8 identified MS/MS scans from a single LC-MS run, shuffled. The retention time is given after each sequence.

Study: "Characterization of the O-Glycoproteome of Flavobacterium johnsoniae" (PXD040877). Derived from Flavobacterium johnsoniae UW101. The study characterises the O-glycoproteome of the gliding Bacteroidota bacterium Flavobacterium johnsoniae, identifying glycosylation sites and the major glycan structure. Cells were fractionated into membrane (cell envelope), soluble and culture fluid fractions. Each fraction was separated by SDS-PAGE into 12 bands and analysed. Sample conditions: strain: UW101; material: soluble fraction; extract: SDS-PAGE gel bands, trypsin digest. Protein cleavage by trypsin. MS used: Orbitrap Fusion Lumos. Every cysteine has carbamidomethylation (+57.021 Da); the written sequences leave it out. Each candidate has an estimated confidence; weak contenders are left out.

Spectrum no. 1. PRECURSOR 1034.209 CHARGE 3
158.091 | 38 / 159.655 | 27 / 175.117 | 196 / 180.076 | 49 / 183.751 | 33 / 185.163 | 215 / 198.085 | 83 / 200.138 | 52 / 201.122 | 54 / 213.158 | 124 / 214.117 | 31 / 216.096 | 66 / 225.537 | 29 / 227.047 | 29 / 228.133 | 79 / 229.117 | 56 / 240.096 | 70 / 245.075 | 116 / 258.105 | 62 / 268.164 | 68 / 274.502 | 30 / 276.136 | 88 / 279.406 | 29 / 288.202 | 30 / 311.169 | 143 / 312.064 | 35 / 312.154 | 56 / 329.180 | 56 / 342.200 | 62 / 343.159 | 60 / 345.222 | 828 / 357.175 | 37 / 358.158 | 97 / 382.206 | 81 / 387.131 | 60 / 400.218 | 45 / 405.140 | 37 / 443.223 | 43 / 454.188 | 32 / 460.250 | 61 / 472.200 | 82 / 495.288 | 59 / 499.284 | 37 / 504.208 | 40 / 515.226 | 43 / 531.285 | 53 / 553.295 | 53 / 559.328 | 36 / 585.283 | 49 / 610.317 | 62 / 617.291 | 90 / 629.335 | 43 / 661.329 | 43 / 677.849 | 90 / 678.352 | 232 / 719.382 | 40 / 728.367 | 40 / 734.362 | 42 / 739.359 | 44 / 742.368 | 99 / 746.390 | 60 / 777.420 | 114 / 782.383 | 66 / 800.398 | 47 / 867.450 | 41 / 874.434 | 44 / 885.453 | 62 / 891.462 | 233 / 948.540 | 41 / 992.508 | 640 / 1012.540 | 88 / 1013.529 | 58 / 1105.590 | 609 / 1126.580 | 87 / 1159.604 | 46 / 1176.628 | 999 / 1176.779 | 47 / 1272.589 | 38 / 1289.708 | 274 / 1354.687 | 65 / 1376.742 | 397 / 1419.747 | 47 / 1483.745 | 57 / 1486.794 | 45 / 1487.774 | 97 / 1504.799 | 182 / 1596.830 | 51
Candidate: IVEQM(ox)KPAVNLDELQSIAITNVFADGLR (prob. 0.99)
Peak assignments: 175.117 is y1; 288.202 is y2; 345.222 is y3; 460.250 is y4; 531.285 is y5; 678.352 is y6; 777.420 is y7; 891.462 is y8; 992.508 is y9; 1105.590 is y10; 553.295 is y10++; 1176.628 is y11; 1289.708 is y12; 1376.742 is y13; 1504.799 is y14; 213.158 is b2; 342.200 is b3; 617.291 is b5; 1012.540 is b9; 1126.580 is b10; 1354.687 is b12; 677.849 is b12++; 1483.745 is b13; 742.368 is b13++; 1596.830 is b14; 158.091 is y1-NH3; 443.223 is y4-NH3; 661.329 is y6-NH3; 874.434 is y8-NH3; 1159.604 is y11-NH3; 1486.794 is y14-H2O; 1487.774 is y14-NH3; 948.540 is b9-CH4SO; 185.163 is a2; 198.085 is int QS-H2O; 200.138 is int NL-CO; 201.122 is int SI; 214.117 is int VN; 216.096 is int QS; 228.133 is int NL; 229.117 is int VE; 240.096 is int EQ-H2O; 245.075 is int DE; 258.105 is int EQ; 268.164 is int PAV; 276.136 is int M(ox)K; 311.169 is int LQS-H2O; 329.180 is int LQS; 343.159 is int NLD; 357.175 is int VEQ; 358.158 is int LDE; 382.206 is int PAVN; 387.131 is int EQM(ox)-H2O; 400.218 is int QSIA; 405.140 is int EQM(ox); 472.200 is int NLDE; 495.288 is int PAVNL; 504.208 is int VEQM(ox); 610.317 is int PAVNLD
Elution time: 45.0 minutes

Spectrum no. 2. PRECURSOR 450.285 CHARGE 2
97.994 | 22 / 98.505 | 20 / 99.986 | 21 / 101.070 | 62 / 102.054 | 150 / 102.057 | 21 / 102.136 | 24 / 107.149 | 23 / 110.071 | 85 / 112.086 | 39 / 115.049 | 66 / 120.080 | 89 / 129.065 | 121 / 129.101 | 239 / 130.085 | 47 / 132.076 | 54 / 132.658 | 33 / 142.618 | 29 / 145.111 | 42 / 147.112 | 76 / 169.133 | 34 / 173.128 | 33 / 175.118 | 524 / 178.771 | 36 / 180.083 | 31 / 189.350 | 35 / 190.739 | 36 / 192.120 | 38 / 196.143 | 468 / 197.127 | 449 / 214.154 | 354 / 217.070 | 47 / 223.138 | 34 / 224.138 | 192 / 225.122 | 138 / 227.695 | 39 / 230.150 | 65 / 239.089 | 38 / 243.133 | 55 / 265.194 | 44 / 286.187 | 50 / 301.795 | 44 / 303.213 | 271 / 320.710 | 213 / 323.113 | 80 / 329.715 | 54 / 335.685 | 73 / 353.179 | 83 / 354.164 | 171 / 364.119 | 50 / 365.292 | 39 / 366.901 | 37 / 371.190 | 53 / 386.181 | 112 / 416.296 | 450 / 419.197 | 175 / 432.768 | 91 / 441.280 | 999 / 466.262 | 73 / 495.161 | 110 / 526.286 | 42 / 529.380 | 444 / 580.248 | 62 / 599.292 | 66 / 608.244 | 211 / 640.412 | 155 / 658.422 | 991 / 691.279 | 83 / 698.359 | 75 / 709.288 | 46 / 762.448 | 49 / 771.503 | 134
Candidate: QIELLKR (prob. 0.99)
Peak assignments: 175.118 is y1; 303.213 is y2; 416.296 is y3; 529.380 is y4; 265.194 is y4++; 658.422 is y5; 329.715 is y5++; 771.503 is y6; 371.190 is b3; 286.187 is y2-NH3; 640.412 is y5-H2O; 320.710 is y5-H2O++; 224.138 is b2-H2O; 225.122 is b2-NH3; 353.179 is b3-H2O; 354.164 is b3-NH3; 466.262 is b4-H2O; 101.070 is a1; 214.154 is a2; 441.280 is p-H2O++; 243.133 is int IE; 102.054 is immonium E; 112.086 is immonium R-NH3
Elution time: 24.5 minutes

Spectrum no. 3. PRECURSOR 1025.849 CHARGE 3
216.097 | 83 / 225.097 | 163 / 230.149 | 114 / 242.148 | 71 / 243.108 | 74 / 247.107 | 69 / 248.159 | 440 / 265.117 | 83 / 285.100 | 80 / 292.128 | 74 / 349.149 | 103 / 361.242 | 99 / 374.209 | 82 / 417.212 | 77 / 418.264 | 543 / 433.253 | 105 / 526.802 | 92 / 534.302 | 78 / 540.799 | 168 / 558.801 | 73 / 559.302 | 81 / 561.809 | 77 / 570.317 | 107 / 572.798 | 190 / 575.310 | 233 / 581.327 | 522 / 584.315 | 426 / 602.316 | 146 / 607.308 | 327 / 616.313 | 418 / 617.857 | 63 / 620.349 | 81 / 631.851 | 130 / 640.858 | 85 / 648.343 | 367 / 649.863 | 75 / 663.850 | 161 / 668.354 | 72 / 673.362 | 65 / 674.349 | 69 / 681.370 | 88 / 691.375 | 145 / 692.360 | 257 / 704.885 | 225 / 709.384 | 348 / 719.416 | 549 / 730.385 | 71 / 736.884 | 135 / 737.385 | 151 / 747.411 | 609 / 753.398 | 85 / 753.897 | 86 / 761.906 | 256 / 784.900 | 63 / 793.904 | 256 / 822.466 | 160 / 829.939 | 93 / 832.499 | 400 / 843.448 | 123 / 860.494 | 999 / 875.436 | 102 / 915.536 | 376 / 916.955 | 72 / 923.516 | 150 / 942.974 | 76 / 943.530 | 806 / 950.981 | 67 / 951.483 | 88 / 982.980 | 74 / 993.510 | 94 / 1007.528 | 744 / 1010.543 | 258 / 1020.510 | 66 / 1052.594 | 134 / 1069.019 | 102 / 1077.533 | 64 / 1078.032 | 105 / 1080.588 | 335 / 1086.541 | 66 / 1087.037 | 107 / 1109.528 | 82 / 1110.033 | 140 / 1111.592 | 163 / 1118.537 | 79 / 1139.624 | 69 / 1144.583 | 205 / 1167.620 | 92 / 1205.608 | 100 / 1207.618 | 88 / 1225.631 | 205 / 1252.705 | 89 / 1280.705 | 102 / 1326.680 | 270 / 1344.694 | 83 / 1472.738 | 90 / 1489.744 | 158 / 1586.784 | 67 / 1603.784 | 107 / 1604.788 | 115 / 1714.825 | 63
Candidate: RYLTNVLM(ox)HSLQNYTNTSTIQYGLTK (prob. 0.99)
Peak assignments: 248.159 is y2; 361.242 is y3; 418.264 is y4; 581.327 is y5; 709.384 is y6; 822.466 is y7; 923.516 is y8; 1010.543 is y9; 1111.592 is y10; 1225.631 is y11; 1326.680 is y12; 663.850 is y12++; 1489.744 is y13; 1603.784 is y14; 433.253 is b3; 534.302 is b4; 648.343 is b5; 747.411 is b6; 374.209 is b6++; 860.494 is b7; 1007.528 is b8; 1144.583 is b9; 572.798 is b9++; 616.313 is b10++; 1344.694 is b11; 736.884 is b12++; 793.904 is b13++; 875.436 is b14++; 982.980 is b16++; 230.149 is y2-H2O; 691.375 is y6-H2O; 692.360 is y6-NH3; 993.510 is y9-NH3; 1207.618 is y11-H2O; 1714.825 is y15-NH3; 1205.608 is y21-H2O++; 730.385 is b6-NH3; 943.530 is b8-CH4SO; 1080.588 is b9-CH4SO; 1167.620 is b10-CH4SO; 607.308 is b10-H2O++; 1280.705 is b11-CH4SO; 784.900 is b13-H2O++; 916.955 is b15-H2O++; 1118.537 is b19-H2O++; 620.349 is a5; 719.416 is a6; 832.499 is a7; 216.097 is int TN; 225.097 is int HS; 242.148 is int LQ; 243.108 is int QN; 247.107 is int YT-H2O; 265.117 is int YT; 285.100 is int M(ox)H; 292.128 is int QY; 349.149 is int QYG; 737.385 is b12++ M+1; 1604.788 is y14 M+1
Elution time: 34.9 minutes

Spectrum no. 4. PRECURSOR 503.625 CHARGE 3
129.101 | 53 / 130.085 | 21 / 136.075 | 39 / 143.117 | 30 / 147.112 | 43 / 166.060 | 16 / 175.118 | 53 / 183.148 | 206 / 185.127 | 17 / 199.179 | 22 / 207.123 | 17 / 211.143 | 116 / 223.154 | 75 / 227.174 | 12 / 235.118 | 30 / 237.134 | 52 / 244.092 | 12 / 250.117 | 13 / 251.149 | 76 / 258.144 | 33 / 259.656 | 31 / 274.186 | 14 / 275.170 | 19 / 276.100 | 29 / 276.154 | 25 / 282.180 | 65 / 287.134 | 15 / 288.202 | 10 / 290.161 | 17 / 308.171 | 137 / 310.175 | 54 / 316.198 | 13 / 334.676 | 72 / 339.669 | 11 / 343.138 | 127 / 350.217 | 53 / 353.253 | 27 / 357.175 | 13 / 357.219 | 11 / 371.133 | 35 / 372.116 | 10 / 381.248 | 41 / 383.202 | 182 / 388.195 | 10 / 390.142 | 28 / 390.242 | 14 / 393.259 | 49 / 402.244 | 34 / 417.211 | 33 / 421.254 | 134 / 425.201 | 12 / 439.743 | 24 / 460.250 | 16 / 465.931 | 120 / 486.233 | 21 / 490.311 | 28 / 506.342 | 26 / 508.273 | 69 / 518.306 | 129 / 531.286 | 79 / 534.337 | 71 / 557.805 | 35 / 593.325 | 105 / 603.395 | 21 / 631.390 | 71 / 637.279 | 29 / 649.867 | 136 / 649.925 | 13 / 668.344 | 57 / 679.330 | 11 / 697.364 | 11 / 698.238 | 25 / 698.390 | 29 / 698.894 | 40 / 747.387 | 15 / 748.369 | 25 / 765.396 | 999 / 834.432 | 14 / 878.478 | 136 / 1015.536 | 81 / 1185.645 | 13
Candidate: LPLAVHIPHENLR (prob. 0.99)
Peak assignments: 175.118 is y1; 288.202 is y2; 402.244 is y3; 531.286 is y4; 668.344 is y5; 334.676 is y5++; 765.396 is y6; 383.202 is y6++; 878.478 is y7; 439.743 is y7++; 1015.536 is y8; 508.273 is y8++; 557.805 is y9++; 1185.645 is y10; 593.325 is y10++; 649.867 is y11++; 698.390 is y12++; 465.931 is y12+++; 211.143 is b2; 631.390 is b6; 316.198 is b6++; 747.387 is y6-H2O; 748.369 is y6-NH3; 183.148 is a2; 603.395 is a6; 185.127 is int LA; 207.123 is int PH-CO; 223.154 is int HI-CO; 235.118 is int PH; 237.134 is int VH; 244.092 is int EN; 251.149 is int HI; 282.180 is int PLA; 308.171 is int AVH; 350.217 is int VHI; 357.175 is int ENL; 381.248 is int PLAV; 421.254 is int LAVH; 518.306 is int PLAVH; 698.894 is y12++ M+1
Elution time: 29.6 minutes

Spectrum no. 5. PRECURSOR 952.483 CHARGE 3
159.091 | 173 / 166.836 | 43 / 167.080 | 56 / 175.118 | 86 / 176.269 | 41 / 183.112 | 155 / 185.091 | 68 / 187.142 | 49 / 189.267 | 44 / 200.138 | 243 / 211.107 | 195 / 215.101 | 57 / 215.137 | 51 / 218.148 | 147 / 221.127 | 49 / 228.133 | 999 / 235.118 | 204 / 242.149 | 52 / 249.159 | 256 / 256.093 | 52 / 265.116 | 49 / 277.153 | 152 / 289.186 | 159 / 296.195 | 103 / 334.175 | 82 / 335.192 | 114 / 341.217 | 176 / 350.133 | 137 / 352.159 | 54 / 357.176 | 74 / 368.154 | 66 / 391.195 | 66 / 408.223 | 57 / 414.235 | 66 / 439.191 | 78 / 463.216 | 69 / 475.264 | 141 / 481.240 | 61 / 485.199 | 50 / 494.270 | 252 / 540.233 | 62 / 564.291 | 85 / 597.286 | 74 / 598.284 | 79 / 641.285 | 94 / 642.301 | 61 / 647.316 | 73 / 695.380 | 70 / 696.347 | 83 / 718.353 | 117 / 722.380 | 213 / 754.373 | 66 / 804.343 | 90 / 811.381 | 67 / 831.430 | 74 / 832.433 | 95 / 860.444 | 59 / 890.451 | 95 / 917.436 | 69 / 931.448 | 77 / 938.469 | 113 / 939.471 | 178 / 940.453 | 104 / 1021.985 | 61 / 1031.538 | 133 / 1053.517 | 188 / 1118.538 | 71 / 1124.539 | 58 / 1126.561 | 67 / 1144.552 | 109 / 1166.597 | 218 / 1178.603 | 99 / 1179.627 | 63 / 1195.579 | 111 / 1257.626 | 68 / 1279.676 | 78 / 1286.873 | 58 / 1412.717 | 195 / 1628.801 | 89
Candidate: LNIYTTATHELWPHFSIIQDWAAK (prob. 0.99)
Peak assignments: 218.148 is y2; 289.186 is y3; 475.264 is y4; 718.353 is y6; 831.430 is y7; 1031.538 is y9; 1178.603 is y10; 1412.717 is y12; 228.133 is b2; 341.217 is b3; 1144.552 is b10; 1257.626 is b11; 211.107 is b2-NH3; 860.444 is b8-H2O; 1126.561 is b10-H2O; 200.138 is a2; 357.176 is int IQD; 368.154 is int THE; 391.195 is int NIY; 439.191 is int ATHE; 481.240 is int THEL; 695.380 is int PHFSII; 159.091 is immonium W
Elution time: 42.2 minutes

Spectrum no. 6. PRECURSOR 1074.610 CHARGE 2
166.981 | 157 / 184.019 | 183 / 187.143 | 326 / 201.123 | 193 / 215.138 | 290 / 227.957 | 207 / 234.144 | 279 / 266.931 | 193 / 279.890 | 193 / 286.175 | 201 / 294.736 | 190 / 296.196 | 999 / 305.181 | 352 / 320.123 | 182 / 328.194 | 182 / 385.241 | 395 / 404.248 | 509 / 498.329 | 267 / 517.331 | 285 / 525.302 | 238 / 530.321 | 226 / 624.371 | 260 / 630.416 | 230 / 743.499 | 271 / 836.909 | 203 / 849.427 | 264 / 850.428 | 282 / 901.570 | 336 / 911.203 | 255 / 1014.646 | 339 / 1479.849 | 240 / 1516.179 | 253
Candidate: VTLAANVSSQYISALLLVASK (prob. 0.99)
Peak assignments: 234.144 is y2; 305.181 is y3; 404.248 is y4; 517.331 is y5; 630.416 is y6; 743.499 is y7; 901.570 is y9; 1014.646 is y10; 1479.849 is y14; 201.123 is b2; 385.241 is b4; 296.196 is b3-H2O; 187.143 is int TL-CO; 215.138 is int TL; 286.175 is int TLA
Elution time: 48.8 minutes

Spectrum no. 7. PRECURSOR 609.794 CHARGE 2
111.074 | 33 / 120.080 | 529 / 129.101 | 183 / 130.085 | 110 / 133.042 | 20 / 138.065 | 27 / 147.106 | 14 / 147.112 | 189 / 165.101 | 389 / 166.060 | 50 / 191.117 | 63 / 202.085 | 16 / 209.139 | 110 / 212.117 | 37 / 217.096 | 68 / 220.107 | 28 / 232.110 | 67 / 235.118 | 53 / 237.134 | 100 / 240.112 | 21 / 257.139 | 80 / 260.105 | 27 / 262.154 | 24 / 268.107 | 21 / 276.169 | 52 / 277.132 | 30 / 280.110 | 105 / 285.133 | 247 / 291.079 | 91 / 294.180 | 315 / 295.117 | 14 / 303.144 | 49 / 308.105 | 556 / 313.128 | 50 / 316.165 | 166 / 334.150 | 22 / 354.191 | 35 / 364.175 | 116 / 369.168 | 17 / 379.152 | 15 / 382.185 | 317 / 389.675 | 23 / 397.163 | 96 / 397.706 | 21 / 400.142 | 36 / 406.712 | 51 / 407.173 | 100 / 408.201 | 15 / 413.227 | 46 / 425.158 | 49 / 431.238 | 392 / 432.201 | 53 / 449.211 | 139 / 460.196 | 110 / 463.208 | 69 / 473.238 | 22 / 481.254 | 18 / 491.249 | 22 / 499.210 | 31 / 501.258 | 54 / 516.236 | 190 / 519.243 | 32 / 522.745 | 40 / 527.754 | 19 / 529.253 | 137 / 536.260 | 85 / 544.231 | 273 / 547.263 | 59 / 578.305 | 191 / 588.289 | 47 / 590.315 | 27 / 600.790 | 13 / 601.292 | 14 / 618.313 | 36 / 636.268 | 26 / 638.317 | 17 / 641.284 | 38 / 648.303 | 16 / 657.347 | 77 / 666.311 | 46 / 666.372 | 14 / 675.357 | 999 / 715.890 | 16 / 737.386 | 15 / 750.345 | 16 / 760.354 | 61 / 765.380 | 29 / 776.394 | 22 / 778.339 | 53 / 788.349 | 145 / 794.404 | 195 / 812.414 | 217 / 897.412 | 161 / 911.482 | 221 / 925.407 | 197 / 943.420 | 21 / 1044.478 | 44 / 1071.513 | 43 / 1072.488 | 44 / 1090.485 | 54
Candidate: FCVHPFHFK (prob. 0.99)
Peak assignments: 147.112 is y1; 294.180 is y2; 431.238 is y3; 578.305 is y4; 675.357 is y5; 812.414 is y6; 406.712 is y6++; 911.482 is y7; 1071.513 is y8; 536.260 is y8++; 308.105 is b2; 407.173 is b3; 544.231 is b4; 641.284 is b5; 788.349 is b6; 925.407 is b7; 463.208 is b7++; 129.101 is y1-H2O; 130.085 is y1-NH3; 276.169 is y2-H2O; 413.227 is y3-H2O; 280.110 is a2; 516.236 is a4; 760.354 is a6; 897.412 is a7; 600.790 is p-H2O++; 209.139 is int VH-CO; 232.110 is int CV-CO; 235.118 is int HP; 237.134 is int VH; 257.139 is int FH-CO; 260.105 is int CV; 285.133 is int FH; 382.185 is int HPF; 397.163 is int CVH; 432.201 is int FHF; 481.254 is int VHPF; 519.243 is int HPFH; 529.253 is int PFHF; 120.080 is immonium F; 133.042 is immonium C(cam); 601.292 is p-H2O++ M+1
Elution time: 27.2 minutes

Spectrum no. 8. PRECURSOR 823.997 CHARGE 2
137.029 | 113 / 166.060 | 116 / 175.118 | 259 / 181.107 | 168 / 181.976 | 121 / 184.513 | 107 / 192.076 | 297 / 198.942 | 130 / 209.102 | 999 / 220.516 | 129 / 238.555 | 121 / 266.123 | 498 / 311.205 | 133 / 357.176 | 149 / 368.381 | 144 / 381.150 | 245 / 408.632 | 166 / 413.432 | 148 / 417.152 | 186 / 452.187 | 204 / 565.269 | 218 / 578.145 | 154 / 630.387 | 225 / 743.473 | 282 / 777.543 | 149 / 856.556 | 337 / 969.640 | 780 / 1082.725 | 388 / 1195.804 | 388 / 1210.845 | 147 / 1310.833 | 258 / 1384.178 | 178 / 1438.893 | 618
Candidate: AHGADLILLIAAVLTR (prob. 0.99)
Peak assignments: 175.118 is y1; 630.387 is y6; 743.473 is y7; 856.556 is y8; 969.640 is y9; 1082.725 is y10; 1195.804 is y11; 1310.833 is y12; 1438.893 is y14; 209.102 is b2; 266.123 is b3; 452.187 is b5; 565.269 is b6; 181.107 is a2; 357.176 is int GADL; 381.150 is int HGAD
Elution time: 52.5 minutes